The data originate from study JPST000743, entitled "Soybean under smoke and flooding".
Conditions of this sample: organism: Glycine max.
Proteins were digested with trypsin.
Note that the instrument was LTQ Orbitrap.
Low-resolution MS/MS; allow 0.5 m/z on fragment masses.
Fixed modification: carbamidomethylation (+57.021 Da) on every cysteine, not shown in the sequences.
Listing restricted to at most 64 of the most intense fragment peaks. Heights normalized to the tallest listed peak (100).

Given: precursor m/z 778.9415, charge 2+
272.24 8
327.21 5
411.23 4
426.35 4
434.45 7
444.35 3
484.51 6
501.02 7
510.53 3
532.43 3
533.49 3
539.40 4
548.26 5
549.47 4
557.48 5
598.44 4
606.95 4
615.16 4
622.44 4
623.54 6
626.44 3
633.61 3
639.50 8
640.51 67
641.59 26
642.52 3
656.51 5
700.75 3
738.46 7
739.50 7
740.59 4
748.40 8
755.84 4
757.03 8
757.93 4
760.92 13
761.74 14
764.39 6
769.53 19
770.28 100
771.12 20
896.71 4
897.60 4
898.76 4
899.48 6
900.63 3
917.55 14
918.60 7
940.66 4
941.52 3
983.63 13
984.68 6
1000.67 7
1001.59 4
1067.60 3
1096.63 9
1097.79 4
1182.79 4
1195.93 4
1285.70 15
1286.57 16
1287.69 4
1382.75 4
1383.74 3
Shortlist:
- ASSVVISGTDIVRPR (near certain)
Monoisotopic mass: 1555.8682 Da
Mass error: +0.2 ppm
Matched intensity: 61%
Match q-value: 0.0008
Residues the ladder does not order: A1-S3, S7-D10, I11-R13
Labelled peaks: 272.24 y2, 327.21 b4-H2O, 411.23 y3-NH3, 426.35 b5-H2O, 444.35 b5, 501.02 y9(2+), 539.40 b6-H2O, 606.95 y11(2+), 622.44 y5-H2O, 623.54 y5-NH3, 626.44 b7-H2O, 640.51 y5, 641.59 y5+i, 656.51 y12(2+), 738.46 y6-NH3, 770.28 prec-H2O(2+), 899.48 b10-H2O, 900.63 b10-H2O+i, 917.55 b10, 918.60 b10+i, 983.63 y9-NH3, 984.68 y9-NH3+i, 1000.67 y9, 1001.59 y9+i, 1096.63 y10-NH3, 1097.79 y10-NH3+i, 1285.70 b13, 1382.75 b14, 1383.74 b14+i